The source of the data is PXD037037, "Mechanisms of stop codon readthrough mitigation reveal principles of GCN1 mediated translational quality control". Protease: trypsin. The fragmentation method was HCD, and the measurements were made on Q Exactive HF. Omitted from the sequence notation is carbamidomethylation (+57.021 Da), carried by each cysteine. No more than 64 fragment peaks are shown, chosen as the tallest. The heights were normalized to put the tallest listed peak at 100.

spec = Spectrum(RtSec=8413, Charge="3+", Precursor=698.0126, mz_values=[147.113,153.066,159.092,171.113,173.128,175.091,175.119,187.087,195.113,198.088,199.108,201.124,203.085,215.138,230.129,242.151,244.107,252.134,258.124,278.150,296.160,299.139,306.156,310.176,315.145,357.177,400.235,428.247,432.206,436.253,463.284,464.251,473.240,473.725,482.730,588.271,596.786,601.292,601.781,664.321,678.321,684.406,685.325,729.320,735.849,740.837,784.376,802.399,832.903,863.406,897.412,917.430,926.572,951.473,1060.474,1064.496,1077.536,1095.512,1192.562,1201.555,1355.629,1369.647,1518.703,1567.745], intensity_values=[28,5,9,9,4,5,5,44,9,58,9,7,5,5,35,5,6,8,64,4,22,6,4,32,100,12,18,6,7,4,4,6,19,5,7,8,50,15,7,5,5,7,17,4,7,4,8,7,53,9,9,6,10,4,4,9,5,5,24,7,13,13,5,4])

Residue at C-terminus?
Lysine [K].

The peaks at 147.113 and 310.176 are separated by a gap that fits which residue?
The residue mass of tyrosine (Y) is 163.063, which matches the gap of 163.063.

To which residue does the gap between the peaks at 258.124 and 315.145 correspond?
A gap of 57.021 fits glycine (G), residue mass 57.021.

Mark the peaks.
- 147.113: y1
- 159.092: imm W
- 171.113: GI internal
- 195.113: PP internal
- 199.108: PT internal
- 215.138: TL internal
- 230.129: a2
- 244.107: WG internal
- 258.124: b2
- 278.150: PPT-H2O internal
- 296.160: PPT internal
- 306.156: PAH internal
- 310.176: y2
- 315.145: b3
- 464.251: PPTPA internal
- 473.240: y3
- 588.271: y4
- 685.325: y11^2+
- 735.849: y12^2+
- 784.376: y13^2+
- 802.399: y6
- 832.903: y14^2+
- 917.430: y7
- 1064.496: y8
- 1201.555: y9
- 1369.647: y11
- 1567.745: y13

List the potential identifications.
AWGIPPTPAHFDTLDYYK
Probability correct: 99%

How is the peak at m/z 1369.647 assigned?
m/z 1369.647 is labelled y11, which refers to the last 11 residues (PAHFDTLDYYK), charge 1+.

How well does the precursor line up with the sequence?
Referenced to the computed m/z of 698.0107, the error is +2.8 ppm.

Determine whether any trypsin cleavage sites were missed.
Missed sites: 0.